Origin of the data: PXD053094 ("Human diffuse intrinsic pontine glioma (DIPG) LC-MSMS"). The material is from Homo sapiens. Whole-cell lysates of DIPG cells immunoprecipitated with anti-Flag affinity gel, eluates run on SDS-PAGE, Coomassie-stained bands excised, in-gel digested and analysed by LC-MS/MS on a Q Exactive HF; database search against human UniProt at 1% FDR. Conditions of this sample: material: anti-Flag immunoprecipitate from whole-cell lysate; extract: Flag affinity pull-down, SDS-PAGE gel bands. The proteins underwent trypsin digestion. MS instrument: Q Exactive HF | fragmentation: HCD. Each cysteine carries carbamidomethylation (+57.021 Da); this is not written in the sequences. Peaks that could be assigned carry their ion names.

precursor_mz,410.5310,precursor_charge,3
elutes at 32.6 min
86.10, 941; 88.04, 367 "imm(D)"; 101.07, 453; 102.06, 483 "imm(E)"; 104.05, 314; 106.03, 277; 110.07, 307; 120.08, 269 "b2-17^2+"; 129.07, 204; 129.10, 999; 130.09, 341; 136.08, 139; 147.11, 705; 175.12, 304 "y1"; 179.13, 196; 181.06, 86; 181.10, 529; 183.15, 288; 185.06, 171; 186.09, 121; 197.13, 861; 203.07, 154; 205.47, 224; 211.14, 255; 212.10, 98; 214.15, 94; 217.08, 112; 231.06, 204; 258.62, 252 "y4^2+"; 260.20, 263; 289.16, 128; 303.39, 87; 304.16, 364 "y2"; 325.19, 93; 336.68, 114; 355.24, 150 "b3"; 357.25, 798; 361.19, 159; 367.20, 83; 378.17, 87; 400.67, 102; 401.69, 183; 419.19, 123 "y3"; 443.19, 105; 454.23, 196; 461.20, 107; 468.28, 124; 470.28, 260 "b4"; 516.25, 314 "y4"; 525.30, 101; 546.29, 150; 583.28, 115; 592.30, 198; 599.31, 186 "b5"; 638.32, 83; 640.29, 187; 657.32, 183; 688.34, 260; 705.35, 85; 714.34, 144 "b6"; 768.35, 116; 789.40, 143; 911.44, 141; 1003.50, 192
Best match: RVVDEDPDER
Confidence: 90%
Precursor error: +2.3 ppm | Cleavages seen: 7 of 9 | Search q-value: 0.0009 | Taxon: Homo sapiens